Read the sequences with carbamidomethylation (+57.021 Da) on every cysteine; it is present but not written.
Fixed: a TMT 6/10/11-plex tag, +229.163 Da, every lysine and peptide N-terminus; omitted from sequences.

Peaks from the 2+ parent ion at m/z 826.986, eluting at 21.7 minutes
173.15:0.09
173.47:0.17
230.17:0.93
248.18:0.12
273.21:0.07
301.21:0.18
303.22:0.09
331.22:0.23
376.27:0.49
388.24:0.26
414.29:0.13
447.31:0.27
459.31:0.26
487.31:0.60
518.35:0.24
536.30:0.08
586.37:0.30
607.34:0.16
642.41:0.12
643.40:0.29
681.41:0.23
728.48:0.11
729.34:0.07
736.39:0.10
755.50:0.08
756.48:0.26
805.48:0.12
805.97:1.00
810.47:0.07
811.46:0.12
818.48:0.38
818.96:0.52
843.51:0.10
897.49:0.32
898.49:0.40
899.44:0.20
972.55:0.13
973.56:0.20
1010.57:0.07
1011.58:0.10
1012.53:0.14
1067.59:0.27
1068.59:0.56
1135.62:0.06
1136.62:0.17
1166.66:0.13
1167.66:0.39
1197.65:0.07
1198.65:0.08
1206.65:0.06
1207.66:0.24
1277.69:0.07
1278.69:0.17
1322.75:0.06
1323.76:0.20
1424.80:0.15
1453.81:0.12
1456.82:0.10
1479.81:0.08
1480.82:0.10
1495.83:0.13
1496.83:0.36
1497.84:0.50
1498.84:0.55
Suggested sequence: TGVVGISEYAAK
Confidence: firm, 99%
Mods: only the fixed ones | Formula: C69[13C]8H127N15[15N]2O22 | Backbone bonds with an ion: 11 of 11 | Precursor neutral mass: 1651.957 Da | Residues the ladder does not order: none
Fragment annotation:
cleaved tag: 230.17
b3: 487.31
y1: 376.27
y6: 897.49
b4: 586.37
b5: 643.40
y2: 447.31
y8: 1067.59
a3: 459.31
b6: 756.48
b2: 388.24
y3: 518.35
y4: 681.41
b1: 331.22
b8: 972.55
y9: 1166.66
a6: 728.48
b7: 843.51
a1: 303.22
b11: 1277.69
y7: 1010.57
b9: 1135.62
y11: 1322.75
b10: 1206.65

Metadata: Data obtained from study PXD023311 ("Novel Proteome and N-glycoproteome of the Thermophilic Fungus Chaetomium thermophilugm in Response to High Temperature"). Sample species: Thermochaetoides thermophila. Recorded for this sample: strain: CGMCC 3.17990; material: mycelium; medium: CCM medium; time: 3 days growth; temperature: 30, 50 and 55 °C mixed in one TMT set; fraction: 9. Protein cleavage by trypsin. Peptides were fragmented with HCD and the spectra were recorded on Q Exactive Plus.